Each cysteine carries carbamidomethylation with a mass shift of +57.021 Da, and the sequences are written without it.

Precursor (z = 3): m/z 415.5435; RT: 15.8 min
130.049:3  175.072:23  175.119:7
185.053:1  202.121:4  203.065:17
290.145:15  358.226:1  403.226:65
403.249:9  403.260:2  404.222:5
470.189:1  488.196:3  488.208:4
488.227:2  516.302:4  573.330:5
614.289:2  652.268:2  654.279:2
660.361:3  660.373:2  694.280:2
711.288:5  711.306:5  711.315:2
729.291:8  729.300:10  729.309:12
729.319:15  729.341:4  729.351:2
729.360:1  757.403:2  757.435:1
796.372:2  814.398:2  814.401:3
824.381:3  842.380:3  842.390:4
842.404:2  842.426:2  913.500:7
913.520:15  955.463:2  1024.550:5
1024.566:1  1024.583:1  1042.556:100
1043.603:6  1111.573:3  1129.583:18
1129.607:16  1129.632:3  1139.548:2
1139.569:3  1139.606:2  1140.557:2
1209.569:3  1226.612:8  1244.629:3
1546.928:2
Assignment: DSERPSGILDR, probability 99%
PTMs: none; Chemical formula: C50H85N17O20; Backbone bonds with an ion: 10 of 10; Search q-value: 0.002
Fragment annotation: 175.072 a2, 175.119 y1, 185.053 b2-H2O, 202.121 y3++, 203.065 b2, 290.145 y2, 403.226 y3, 488.208 b4, 573.330 y5, 654.279 b6-H2O, 660.373 y6, 711.306 b7-H2O, 729.319 b7, 757.435 y7, 814.401 a8, 824.381 b8-H2O, 842.404 b8, 913.520 y8, 1024.550 y9-H2O, 1042.556 y9, 1111.573 y10-H2O, 1129.607 y10, 1244.629 parent

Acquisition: The peptides result from digestion with trypsin. Instrument | TripleTOF 6600.